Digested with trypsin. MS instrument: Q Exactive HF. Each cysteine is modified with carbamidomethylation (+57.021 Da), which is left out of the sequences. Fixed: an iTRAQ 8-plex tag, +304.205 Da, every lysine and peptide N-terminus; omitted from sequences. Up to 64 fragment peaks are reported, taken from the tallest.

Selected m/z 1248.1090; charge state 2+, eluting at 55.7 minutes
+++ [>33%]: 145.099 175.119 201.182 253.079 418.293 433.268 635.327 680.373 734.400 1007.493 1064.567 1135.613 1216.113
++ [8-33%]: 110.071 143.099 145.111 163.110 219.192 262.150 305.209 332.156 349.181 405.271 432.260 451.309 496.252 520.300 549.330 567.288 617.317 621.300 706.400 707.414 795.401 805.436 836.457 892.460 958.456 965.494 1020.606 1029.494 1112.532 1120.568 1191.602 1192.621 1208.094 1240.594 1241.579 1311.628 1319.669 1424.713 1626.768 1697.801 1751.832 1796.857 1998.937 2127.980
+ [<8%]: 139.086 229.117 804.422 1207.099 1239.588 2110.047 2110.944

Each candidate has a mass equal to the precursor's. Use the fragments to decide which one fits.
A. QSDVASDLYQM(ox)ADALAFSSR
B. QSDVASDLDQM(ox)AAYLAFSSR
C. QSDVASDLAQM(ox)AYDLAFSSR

Answer: C

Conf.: 0.99
What each peak is: y1 (175.119); int. DL (229.117); y2 (262.150); tag ion (305.209); y3-NH3 (332.156); y3 (349.181); a1 (405.271); b1 (433.268); y4 (496.252); b2 (520.300); y5 (567.288); b3-H2O (617.317); b3 (635.327); y6 (680.373); a4 (706.400); b4 (734.400); y7 (795.401); b5 (805.436); b6 (892.460); y8 (958.456); b7 (1007.493); y9 (1029.494); y10-CH4SO (1112.532); b8 (1120.568); b9 (1191.602); precursor-NH3++ (1239.588); y11-CH4SO (1240.594); y12-CH4SO (1311.628); b10 (1319.669); y13-CH4SO (1424.713); y15-CH4SO (1626.768); y16-CH4SO (1697.801); b14-CH4SO (1751.832); y19-CH4SO (1998.937)